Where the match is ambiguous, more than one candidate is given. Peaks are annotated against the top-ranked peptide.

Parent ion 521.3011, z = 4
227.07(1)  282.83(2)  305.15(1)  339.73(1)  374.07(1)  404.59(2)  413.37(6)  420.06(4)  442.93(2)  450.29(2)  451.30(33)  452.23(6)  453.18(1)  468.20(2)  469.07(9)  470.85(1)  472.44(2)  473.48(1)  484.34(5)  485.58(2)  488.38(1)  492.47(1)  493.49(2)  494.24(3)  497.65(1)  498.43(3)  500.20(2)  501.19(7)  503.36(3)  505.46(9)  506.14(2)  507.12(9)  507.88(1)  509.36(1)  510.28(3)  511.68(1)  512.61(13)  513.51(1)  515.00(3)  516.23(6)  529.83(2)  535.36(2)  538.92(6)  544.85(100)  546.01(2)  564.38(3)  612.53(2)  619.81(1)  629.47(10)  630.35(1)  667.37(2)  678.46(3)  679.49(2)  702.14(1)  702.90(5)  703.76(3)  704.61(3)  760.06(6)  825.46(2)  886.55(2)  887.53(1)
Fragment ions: [(413.37, "y4++"), (442.93, "b2++"), (451.30, "y1"), (469.07, "y5-H2O++ or y5-NH3++"), (564.38, "y2"), (629.47, "b5++"), (678.46, "y3"), (702.90, "b6++"), (760.06, "b7++")]
Match: [TMTpro]-FK[TMTpro]M[Oxidation]PEM[Oxidation]NIK[TMTpro]
Estimated confidence: very high
Alternative assignments: none
Modifications: a TMTpro tag on the N-terminus, a TMTpro tag on K2, oxidation on M3, oxidation on M6 and a TMTpro tag on K9
Calculated monoisotopic mass: 2081.1835 Da
Mass error: -3.9 ppm
Cleavages seen: 5 of 8
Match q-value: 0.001
Protein: Neuroblast differentiation-associated protein AHNAK (AHNAK, Q09666)
Observed mass: 2081.175 Da
Order not shown by the fragments: F1-K2, M3-E5

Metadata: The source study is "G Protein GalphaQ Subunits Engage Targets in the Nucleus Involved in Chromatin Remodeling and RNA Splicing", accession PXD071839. The sample was obtained from Homo sapiens. Proximity labeling screen to identify signaling partners of the G protein alpha subunit Galphaq in HEK293A cells using TurboID fused to wild-type or constitutively active (Q209L) Galphaq, with a plasma membrane-targeted TurboID-CaaX as a non-specific control, each in triplicate. Biotinylated proteins were captured by streptavidin and quantified by TMT10plex multiplexed LC-MS/MS. The sample: strain: HEK293A; material: cells; extract: streptavidin pulldown of biotinylated proteins; multiplexed conditions: Galphaq(Q209L)-TurboID, Galphaq(wild type)-TurboID, TurboID-CaaX control. Proteins were cut into peptides with trypsin. Recorded with CID fragmentation (instrument: Orbitrap Fusion). Fragment masses are of low resolution, good to about 0.5 m/z.